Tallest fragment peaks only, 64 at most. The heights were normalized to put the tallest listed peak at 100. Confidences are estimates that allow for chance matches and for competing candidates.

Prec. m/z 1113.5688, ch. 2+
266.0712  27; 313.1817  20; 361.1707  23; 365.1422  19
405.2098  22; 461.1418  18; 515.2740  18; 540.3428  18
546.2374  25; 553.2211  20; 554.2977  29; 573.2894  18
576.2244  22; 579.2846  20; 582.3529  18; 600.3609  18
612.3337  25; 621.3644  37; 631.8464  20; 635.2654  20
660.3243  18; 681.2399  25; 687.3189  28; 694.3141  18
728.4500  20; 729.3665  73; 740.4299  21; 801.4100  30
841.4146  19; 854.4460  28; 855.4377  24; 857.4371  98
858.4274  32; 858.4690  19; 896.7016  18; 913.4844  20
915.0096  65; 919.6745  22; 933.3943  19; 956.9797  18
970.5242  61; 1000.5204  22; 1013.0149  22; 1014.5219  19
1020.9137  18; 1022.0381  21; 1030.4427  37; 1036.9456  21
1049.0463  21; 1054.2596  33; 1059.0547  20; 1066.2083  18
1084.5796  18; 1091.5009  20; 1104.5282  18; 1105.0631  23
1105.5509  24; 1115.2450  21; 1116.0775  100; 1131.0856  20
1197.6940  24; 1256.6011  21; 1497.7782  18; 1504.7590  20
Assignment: DC[Carbamidomethyl]QGIIEDVILLGAPVEGEAK - 90%
Formula: C96H160N24O34S; Theoretical neutral mass: 2225.1249 Da; Share of listed intensity explained: 22%; Bond coverage: 6 of 20; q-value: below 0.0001; Species: Homo sapiens; Order not shown by the fragments: D1-G4, E7-V9, G13-A14, P15-K21
What each peak is: y9 at 857.44, y7 at 729.37, y10 at 970.52, b9 at 1030.44, b6 at 687.32, prec-NH3^2+ at 1105.06, b11 at 1256.60, b4 at 461.14, b14 at 1497.78

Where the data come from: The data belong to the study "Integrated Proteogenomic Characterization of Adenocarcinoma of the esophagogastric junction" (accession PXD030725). The sample under study is from Homo sapiens. Sample details: material: esophagogastric junction tissue. Enzyme used for proteolysis: trypsin. Spectra from autoflex.